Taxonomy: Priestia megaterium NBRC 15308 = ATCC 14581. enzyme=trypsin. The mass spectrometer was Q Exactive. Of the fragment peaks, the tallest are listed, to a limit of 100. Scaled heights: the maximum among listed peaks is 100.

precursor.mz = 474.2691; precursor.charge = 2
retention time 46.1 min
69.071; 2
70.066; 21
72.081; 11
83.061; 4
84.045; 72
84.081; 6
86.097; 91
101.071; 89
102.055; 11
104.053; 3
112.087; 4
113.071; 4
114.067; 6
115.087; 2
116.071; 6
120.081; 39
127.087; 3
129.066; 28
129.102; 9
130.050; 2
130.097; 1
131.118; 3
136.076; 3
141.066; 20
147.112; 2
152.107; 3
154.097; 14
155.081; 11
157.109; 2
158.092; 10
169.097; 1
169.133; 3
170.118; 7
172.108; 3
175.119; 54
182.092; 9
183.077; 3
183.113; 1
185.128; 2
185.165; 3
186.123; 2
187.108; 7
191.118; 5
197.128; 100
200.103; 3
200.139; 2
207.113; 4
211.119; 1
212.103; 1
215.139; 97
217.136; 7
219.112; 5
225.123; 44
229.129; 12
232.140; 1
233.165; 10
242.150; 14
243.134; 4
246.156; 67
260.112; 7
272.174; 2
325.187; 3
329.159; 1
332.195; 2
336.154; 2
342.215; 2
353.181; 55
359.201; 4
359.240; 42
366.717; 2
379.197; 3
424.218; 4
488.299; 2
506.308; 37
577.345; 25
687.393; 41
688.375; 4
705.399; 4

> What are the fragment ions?
a2 215.139
Imm-L/I 86.097
Imm-Q 101.071
Imm-E-18 84.045
y2 246.156
b3-18 353.181
y1 175.119
b2-18 225.123
y3 359.240
Imm-F 120.081
y4 506.308
y5 577.345
int LQ 242.150
y2-17 229.129
a1 102.055
y1-17 158.092
int AF-28 191.118
int AF 219.112
b2 243.134
b4-18 424.218
y6 705.399
y6-17 688.375
Imm-R-17 112.087
int QA-28 172.108
int QA 200.103
int IA 185.128
int AFI 332.195
y4-18 488.299
y3-17 342.215
y1-18 157.109

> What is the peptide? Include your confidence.
#1 ELQAFIAR [very high, 99%]

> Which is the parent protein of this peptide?
ABC transporter family protein (BG04_4584, A0A0B6AFS4), residues 264 to 271.

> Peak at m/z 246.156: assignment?
At m/z 246.156 the ion is y2, which denotes the last 2 residues (AR), charge 1+.

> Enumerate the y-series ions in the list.
y1, y2, y3, y4, y5 and y6.

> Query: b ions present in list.
b2.